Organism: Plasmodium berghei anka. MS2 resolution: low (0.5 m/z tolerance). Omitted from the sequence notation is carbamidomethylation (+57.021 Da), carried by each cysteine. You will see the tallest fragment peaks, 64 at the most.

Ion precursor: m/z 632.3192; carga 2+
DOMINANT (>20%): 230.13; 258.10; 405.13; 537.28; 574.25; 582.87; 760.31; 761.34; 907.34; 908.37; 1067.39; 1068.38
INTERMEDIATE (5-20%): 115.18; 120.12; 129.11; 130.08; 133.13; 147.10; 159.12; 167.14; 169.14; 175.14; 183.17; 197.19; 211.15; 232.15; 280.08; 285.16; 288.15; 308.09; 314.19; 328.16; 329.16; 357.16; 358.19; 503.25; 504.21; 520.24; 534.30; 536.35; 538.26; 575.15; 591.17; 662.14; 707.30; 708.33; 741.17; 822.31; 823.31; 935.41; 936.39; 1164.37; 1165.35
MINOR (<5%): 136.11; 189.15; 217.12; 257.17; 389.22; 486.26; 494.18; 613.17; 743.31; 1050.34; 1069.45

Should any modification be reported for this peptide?
The answer is no.

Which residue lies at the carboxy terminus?
That is arginine (R).

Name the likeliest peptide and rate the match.
VPCFWANTLR (99%)

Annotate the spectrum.
120.12 (imm F), 159.12 (imm W), 169.14 (a2+), 175.14 (y1+), 197.19 (b2+), 288.15 (y2+), 357.16 (b3+), 358.19 (b3+ 13C), 389.22 (y3+), 503.25 (y4+), 534.30 (y8++), 574.25 (y5+), 575.15 (y5+ 13C), 582.87 (y9++), 662.14 (a5+), 760.31 (y6+), 907.34 (y7+), 908.37 (y7+ 13C), 1050.34 (y8-NH3+), 1067.39 (y8+), 1068.38 (y8+ 13C), 1164.37 (y9+), 1165.35 (y9+ 13C)

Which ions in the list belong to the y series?
y1, y2, y3, y4, y5, y6, y7, y8 and y9.

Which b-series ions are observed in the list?
b2 and b3.